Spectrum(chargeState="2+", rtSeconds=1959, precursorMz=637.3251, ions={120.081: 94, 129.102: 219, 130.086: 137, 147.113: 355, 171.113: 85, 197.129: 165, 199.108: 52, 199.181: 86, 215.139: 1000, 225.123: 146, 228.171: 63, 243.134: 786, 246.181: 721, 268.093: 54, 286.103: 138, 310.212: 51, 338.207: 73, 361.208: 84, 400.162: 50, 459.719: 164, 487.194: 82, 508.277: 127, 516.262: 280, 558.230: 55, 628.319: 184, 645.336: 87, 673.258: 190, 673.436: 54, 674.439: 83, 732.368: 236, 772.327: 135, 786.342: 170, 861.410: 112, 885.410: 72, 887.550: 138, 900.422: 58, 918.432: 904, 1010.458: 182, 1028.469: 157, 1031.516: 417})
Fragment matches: 147.113: y1, 246.181: y2, 361.208: y3, 508.277: y4, 645.336: y5, 732.368: y6, 861.410: y7, 918.432: y8, 459.719: y8^2, 1031.516: y9, 516.262: y9^2, 243.134: b2, 1028.469: b9, 129.102: y1-18, 130.086: y1-17, 228.171: y2-18, 900.422: y8-18, 225.123: b2-18, 338.207: b3-18, 1010.458: b9-18, 215.139: a2, 628.319: prec-18^2, 171.113: IG internal, 400.162: HFD internal, 487.194: SHFD internal, 120.081: imm F
Top candidate: ELIGESHFDVK
Confidence: 0.99
Mods: none | Formula: C57H88N14O19 | Calculated mass: 1272.6350 Da | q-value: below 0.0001 | Protein match: NirD/YgiW/YdeI family stress tolerance protein (H16_B0194, Q0K4S9) | Position in protein: 103-113 | Taxon: Cupriavidus necator | Order not shown by the fragments: E1-L2

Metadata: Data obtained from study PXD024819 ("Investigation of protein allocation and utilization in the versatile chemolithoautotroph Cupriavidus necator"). Taxonomy: Cupriavidus necator H16. The sample: strain: H16 (DSM 428); genome: GCA_000009285.2; material: whole cells; setting: chemostat steady state; medium: minimal medium, ammonium limitation (fructose carbon source); dilution rate: 0.20 per hour. The peptides result from digestion with trypsin. The measurements used Q Exactive HF as the mass spectrometer and HCD for fragmentation.